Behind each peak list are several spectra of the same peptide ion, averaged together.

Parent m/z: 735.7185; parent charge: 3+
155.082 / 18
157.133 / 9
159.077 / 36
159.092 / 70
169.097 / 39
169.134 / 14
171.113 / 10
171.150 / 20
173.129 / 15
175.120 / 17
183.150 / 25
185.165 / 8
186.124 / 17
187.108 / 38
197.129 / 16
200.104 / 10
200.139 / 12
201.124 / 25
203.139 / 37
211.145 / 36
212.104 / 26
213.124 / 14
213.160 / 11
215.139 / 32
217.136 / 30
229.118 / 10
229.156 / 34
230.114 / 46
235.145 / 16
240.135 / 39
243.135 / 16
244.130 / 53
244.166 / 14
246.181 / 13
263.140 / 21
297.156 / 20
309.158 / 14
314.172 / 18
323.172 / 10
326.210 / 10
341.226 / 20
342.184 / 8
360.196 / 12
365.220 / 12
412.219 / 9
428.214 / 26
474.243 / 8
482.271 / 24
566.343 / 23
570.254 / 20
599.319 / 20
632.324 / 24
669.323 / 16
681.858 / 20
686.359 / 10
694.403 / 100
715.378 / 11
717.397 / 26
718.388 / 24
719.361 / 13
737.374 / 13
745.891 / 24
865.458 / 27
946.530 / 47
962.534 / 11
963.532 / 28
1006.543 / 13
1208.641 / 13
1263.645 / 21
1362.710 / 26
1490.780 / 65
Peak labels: 203.139 = y2 +AL | 715.378 = y7 | 341.226 = b3 +ARL | 566.343 = b5 +PQ | 694.403 = b6 +Q | 1006.543 = b10 | 1263.645 = b12 +QE | 632.324 = b12²⁺ | 1362.710 = b13 +V | 681.858 = b13²⁺ | 1490.780 = b14 +Q | 745.891 = b14²⁺ | 865.458 = b17²⁺ +PAA | 737.374 = b14-NH3²⁺ | 240.135 = int(PAA) | 297.156 = int(QPA) | 428.214 = int(AQEV) | 570.254 = int(PGSAQE) | 159.092 = imm(W)
Proposed sequence: ARLPQQPGSAQEVQPAAWSAL (confidence 90%)
Calculated monoisotopic mass: 2204.1338 Da; Intensity explained: 37%; Protein: Tol-Pal system protein TolB (tolB, P0A855); Protein positions: 74-94; Stretches of unproven order: A1-L3, P4-Q5, P7-A10, Q11-E12, P15-A17, W18-S19, A20-L21

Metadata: The sample is from Escherichia coli. Fragmentation by HCD.